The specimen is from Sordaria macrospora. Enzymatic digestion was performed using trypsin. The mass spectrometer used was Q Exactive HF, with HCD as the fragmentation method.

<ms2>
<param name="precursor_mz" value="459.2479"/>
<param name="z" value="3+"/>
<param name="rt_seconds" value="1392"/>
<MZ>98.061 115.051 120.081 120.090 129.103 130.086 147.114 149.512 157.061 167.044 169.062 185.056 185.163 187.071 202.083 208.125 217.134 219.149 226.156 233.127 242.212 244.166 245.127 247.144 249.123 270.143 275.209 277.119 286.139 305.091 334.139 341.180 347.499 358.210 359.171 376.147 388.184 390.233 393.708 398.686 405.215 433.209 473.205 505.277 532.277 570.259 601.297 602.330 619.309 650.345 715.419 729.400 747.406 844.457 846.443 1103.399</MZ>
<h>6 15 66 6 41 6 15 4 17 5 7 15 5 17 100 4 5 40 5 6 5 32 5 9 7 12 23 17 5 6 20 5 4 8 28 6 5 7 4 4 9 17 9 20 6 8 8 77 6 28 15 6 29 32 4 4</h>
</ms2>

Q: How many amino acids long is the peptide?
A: A total of 12 residues.

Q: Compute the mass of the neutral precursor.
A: It comes to 1374.722 Da, via (m/z − 1.00728) × 3.

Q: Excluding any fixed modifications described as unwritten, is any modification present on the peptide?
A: No modification to report.

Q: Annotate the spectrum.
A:
  147.114 y1
  275.209 y2
  390.233 y3
  650.345 y5
  747.406 y6
  844.457 y7
  247.144 b2
  433.209 b4
  532.277 b5
  129.103 y1-H2O
  130.086 y1-NH3
  729.400 y6-H2O
  219.149 a2
  405.215 a4
  286.139 internal-EGV
  334.139 internal-FEG
  473.205 internal-PPYD
  570.259 internal-PPPYD
  601.297 internal-PPYDK
  120.081 F immonium

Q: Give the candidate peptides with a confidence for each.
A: VFEGVPPPYDKK
ID confidence: very strong, 99%

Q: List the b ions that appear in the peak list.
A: b2, b4 and b5.

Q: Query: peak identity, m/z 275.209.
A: That's y2 at m/z 275.209, in other words the last 2 residues (KK), charge 1+.

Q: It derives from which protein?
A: 60S ribosomal protein L16 (SMACR_03924, A0A8S9A469), residues 106 to 117.

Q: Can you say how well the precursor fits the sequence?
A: Calc. m/z 459.2467, error +2.6 ppm.